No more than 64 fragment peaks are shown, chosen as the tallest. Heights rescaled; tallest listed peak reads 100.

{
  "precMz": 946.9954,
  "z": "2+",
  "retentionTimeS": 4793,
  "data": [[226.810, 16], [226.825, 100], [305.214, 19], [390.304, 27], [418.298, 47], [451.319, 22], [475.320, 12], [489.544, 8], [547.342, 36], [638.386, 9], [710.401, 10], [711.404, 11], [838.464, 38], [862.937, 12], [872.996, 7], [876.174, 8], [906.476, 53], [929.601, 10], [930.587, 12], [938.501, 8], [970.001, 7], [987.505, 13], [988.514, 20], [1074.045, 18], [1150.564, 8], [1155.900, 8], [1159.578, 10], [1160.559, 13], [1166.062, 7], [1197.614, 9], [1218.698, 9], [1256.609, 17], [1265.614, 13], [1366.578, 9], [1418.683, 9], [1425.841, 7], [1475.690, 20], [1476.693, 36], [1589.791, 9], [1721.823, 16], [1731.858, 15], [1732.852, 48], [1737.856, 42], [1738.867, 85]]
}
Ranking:
1) [TMTpro]-IGYSFDYGGLINNR | 90%
Modifications: a TMTpro tag on the N-terminus
Theoretical neutral mass: 1891.9753 Da
Error: +0.5 ppm
Intensity explained: 24%
Backbone bonds with an ion: 5 of 13
Protein: ABC transporter ATP-binding protein (Bd1769, Q6MM73)
Location: 85-98
Order not shown by the fragments: S4-D6, G8-R14
Peak labels: whole tag (305.214), a1 (390.304), b1 (418.298), b2 (475.320), b3 (638.386), y8 (906.476), b6 (987.505), b7 (1150.564), y12 (1418.683), y13 (1475.690)

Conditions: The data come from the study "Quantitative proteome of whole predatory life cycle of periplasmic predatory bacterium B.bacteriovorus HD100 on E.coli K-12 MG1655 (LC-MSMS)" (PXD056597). The sample is from Bdellovibrio bacteriovorus HD100. Sample details: strain: HD100 and K-12 MG1655; material: cell pellet; genotype: wild type; medium: Ca/HEPES buffer. Enzyme: trypsin. Measurements were performed with Orbitrap Fusion Lumos as the instrument.